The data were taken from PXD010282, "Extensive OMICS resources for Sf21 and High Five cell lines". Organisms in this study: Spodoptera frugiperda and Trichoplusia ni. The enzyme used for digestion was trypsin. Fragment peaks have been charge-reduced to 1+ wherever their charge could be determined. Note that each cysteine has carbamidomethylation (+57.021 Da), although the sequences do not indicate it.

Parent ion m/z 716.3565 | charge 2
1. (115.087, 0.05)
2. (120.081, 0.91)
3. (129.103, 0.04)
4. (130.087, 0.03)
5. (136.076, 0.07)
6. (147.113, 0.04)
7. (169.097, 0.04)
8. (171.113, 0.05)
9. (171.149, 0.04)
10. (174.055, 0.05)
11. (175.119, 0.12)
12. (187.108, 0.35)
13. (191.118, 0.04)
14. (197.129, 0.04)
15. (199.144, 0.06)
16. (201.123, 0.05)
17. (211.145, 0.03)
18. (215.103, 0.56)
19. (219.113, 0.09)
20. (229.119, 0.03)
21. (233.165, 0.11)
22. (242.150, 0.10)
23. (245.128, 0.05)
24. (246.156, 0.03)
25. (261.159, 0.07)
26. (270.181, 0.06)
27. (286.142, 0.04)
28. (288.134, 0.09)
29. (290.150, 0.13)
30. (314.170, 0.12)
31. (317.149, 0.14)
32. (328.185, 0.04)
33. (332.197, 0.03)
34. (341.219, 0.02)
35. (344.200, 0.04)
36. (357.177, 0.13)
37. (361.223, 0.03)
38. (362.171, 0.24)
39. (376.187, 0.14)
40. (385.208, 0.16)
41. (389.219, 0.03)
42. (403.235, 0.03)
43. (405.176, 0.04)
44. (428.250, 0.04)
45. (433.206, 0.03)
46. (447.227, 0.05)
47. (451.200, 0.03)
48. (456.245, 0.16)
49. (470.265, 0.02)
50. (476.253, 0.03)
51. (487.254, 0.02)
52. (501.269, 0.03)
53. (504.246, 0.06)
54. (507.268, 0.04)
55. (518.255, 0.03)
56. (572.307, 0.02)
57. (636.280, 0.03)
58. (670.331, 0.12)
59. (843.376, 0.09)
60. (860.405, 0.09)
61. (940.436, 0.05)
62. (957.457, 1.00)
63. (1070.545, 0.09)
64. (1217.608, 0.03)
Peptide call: DVFLPW(kyn)YNAFR
Certainty: 90%
Modified residues: oxidation to kynurenine on W6; Chemical formula: C70H94N16O17; Calculated monoisotopic mass: 1430.6983 Da; Precursor mass error: +0.1 ppm; Matched intensity: 64%; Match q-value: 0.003; Neutral mass: 1430.698 Da; Order not fixed by the main ion series: D1-V2, N8-F10
Assignments: immonium F = 120.081, immonium Y = 136.076, y1 = 175.119, a2 = 187.108, AF-28 internal = 191.118, LP internal = 211.145, b2 = 215.103, AF internal = 219.113, FL-28 internal = 233.165, FL internal = 261.159, PW(kyn) internal = 288.134, b3 = 362.171, PW(kyn)Y internal = 451.200, y4 = 507.268, b5 = 572.307, PW(kyn)YNA internal = 636.280, y5 = 670.331, y6-17 = 843.376, y6 = 860.405, y7-17 = 940.436, y7 = 957.457, y8 = 1070.545, y9 = 1217.608